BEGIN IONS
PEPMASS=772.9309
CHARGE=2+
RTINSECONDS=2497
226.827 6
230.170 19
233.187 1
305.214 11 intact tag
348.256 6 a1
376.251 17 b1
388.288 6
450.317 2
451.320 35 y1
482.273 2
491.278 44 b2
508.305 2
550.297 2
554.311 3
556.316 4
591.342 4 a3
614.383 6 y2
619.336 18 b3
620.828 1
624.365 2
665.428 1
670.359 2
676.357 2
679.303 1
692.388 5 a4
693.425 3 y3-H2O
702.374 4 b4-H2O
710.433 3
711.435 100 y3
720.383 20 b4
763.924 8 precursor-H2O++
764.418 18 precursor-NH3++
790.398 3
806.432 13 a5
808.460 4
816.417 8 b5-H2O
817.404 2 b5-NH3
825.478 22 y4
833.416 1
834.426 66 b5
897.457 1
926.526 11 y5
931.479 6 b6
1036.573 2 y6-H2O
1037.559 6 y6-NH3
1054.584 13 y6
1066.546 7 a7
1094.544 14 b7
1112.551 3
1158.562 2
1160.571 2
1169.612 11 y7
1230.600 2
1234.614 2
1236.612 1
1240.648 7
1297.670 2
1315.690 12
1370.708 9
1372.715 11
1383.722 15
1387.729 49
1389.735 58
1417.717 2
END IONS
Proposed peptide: [TMTpro]-ADQTNPYK[TMTpro] (near certain)
Chemical formula: C56[13C]14H111N13[15N]4O21
Calculated mass: 1543.8492 Da
Bonds covered: 7 of 7
Observed mass: 1543.847 Da
Cleavage: one end was not made by the enzyme

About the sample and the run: Enzyme used for proteolysis: trypsin. The measurements were made on Orbitrap Fusion Lumos.